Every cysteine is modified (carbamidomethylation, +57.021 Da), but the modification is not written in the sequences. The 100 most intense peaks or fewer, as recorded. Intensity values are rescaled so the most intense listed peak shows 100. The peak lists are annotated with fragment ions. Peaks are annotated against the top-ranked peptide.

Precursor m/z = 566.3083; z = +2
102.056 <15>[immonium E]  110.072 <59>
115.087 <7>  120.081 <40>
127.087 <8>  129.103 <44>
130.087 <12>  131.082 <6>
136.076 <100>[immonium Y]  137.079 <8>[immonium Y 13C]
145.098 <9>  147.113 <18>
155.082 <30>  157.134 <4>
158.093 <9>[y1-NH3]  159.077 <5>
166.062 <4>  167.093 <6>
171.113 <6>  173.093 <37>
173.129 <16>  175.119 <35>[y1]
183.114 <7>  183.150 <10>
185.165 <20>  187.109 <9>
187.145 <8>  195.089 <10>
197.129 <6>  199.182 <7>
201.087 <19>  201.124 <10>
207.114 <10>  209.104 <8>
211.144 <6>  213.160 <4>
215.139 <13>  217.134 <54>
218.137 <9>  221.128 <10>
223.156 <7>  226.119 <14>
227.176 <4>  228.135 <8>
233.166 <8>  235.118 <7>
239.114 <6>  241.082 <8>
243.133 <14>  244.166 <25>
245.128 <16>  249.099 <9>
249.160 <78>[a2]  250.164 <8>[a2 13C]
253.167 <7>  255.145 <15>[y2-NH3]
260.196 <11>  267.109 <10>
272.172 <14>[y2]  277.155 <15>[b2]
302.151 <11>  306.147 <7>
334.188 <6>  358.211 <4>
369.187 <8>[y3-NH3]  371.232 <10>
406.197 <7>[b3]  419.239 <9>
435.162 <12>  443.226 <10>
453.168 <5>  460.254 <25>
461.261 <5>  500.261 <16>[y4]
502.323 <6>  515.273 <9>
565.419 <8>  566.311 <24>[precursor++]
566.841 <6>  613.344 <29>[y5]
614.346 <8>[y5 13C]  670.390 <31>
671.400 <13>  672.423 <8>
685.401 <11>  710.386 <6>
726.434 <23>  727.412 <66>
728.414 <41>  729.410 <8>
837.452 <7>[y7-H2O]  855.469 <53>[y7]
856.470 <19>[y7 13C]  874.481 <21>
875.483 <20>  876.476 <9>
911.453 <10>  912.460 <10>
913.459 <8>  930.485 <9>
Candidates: {"YIEILNNPR": "near certain, 99%"}
Modifications: none; Calculated monoisotopic mass: 1130.6084 Da; Backbone bonds with an ion: 6 of 8; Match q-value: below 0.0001; Precursor neutral mass: 1130.602 Da

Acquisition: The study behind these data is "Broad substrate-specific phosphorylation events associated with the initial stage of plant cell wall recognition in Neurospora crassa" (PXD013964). The sample analysed here came from Neurospora crassa. The sample was digested using trypsin. MS/MS acquired on Q Exactive.